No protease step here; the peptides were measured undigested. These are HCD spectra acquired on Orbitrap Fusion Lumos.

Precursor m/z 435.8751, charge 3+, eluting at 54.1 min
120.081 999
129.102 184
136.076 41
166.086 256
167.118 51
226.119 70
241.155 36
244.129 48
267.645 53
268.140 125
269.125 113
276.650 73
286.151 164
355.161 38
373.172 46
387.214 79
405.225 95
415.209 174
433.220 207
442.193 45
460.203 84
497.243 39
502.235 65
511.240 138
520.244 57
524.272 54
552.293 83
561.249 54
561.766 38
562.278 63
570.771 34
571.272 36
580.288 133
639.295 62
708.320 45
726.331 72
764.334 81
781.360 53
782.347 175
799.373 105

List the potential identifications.
ERFFSDKETF, 0.99

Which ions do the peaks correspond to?
166.086 is y1; 524.272 is y4; 639.295 is y5; 726.331 is y6; 286.151 is b2; 433.220 is b3; 580.288 is b4; 782.347 is b6; 520.244 is b8^2; 570.771 is b9^2; 708.320 is y6-H2O; 268.140 is b2-H2O; 269.125 is b2-NH3; 415.209 is b3-H2O; 562.278 is b4-H2O; 764.334 is b6-H2O; 511.240 is b8-H2O^2; 561.766 is b9-H2O^2; 405.225 is a3; 552.293 is a4; 244.129 is int. DK; 355.161 is int. DKE-H2O; 373.172 is int. DKE; 460.203 is int. SDKE; 120.081 is immonium F; 571.272 is b9^2 13C

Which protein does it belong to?
ADP-dependent glucokinase (ADPGK, Q9BRR6), residues 130 to 139.

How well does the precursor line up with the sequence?
Referenced to the computed m/z of 435.8752, the error is -0.2 ppm.

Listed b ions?
b2, b3, b4, b6, b8 and b9.